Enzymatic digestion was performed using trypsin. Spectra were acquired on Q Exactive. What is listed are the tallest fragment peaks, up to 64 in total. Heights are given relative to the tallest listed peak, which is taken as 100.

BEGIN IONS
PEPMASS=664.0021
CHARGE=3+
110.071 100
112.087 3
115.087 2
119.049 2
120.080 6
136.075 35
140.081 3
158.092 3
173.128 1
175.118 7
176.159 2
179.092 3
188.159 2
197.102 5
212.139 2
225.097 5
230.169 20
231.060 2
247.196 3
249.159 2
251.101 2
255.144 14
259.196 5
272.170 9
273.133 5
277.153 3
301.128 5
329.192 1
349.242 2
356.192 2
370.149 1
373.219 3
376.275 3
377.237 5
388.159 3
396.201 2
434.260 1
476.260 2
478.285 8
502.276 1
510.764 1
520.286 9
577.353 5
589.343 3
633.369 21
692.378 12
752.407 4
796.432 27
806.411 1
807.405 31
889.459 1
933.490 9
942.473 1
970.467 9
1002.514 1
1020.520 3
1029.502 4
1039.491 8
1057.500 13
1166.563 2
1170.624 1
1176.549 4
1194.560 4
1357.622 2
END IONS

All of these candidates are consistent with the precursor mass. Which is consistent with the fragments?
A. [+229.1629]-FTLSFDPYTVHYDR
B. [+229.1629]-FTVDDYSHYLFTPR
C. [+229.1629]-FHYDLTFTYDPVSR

B: [+229.1629]-FTVDDYSHYLFTPR.

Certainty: high, 99%
Fragment matches: immonium H at 110.071 | immonium R-NH3 at 112.087 | immonium F at 120.080 | immonium Y at 136.075 | y(1)-NH3 at 158.092 | y(1) at 175.118 | int. SH-CO at 197.102 | int. SH at 225.097 | tag ion at 230.169 | int. DD at 231.060 | int. YL-CO at 249.159 | int. YS at 251.101 | y(2)-NH3 at 255.144 | y(2) at 272.170 | int. HY-CO at 273.133 | int. YL at 277.153 | int. HY at 301.128 | a(1) at 349.242 | y(3)-NH3 at 356.192 | int. YSH-H2O at 370.149 | y(3) at 373.219 | b(1) at 377.237 | int. YSH at 388.159 | b(2) at 478.285 | y(4)-H2O at 502.276 | y(8)^2+ at 510.764 | y(4) at 520.286 | b(3) at 577.353 | y(5) at 633.369 | b(4) at 692.378 | y(6) at 796.432 | b(5) at 807.405 | y(7) at 933.490 | a(6) at 942.473 | b(6) at 970.467 | y(8)-H2O at 1002.514 | y(8) at 1020.520 | a(7) at 1029.502 | b(7)-H2O at 1039.491 | b(7) at 1057.500 | y(9)-NH3 at 1166.563 | b(8)-H2O at 1176.549 | b(8) at 1194.560 | b(9) at 1357.622